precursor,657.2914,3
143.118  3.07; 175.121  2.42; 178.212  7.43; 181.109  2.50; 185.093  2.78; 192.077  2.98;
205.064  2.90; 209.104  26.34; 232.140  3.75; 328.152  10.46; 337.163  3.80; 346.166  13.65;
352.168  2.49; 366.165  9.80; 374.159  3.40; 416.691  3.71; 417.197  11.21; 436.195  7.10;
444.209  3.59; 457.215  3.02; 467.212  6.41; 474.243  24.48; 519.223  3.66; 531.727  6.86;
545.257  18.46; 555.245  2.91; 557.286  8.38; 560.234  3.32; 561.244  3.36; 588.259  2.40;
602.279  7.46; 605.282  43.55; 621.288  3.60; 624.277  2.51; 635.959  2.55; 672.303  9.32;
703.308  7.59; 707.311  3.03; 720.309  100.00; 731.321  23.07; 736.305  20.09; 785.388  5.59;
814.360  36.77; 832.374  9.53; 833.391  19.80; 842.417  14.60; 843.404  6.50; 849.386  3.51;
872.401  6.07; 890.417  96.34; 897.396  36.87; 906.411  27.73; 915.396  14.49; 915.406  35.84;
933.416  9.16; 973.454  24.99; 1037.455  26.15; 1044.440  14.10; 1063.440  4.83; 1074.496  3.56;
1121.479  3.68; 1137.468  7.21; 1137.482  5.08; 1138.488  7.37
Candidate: AHHAQGETTM[Oxidation]GLDMQNGR, 0.70; AHHAQGETTMGLDM[Oxidation]QNGR, 0.30
The fragments leave the site open.
Observed mass: 1968.852 Da
Matched peaks (first sequence):
- y1, 175.121
- a2, 181.109
- internal M[Oxidation]G, 205.064
- b2, 209.104
- y2, 232.140
- b3-H2O, 328.152
- internal HAQ, 337.163
- b3, 346.166
- b7++, 366.165
- b8++, 416.691
- b4, 417.197
- y4-NH3, 457.215
- b9++, 467.212
- y4, 474.243
- y9++, 519.223
- b10-H2O++, 531.727
- b5, 545.257
- b11-H2O++, 560.234
- y10-NH3++, 561.244
- y5-NH3, 588.259
- b6, 602.279
- y5, 605.282
- precursor-CH4SO+++, 635.959
- y6, 720.309
- b7, 731.321
- b8-H2O, 814.360
- b8, 832.374
- y7, 833.391
- y8-H2O, 872.401
- y8, 890.417
- b9-H2O, 915.406
- b9, 933.416
- y9-CH4SO, 973.454
- y9, 1037.455
- b10-NH3, 1063.440
- y10-CH4SO, 1074.496
- y10-NH3, 1121.479
- b11, 1137.468
- y10, 1138.488

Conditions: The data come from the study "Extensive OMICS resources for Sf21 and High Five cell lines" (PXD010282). Organisms in this study: Spodoptera frugiperda and Trichoplusia ni. Sample conditions: strain: High Five; material: cells; extract: tryptic peptides, high pH reversed-phase prefractionated; method: MaxQuant Andromeda peak list, HCD FTMS. Proteolysis was carried out with trypsin. These are deconvoluted peaks, so an ion of higher charge, the precursor included, can appear at its 1+ m/z.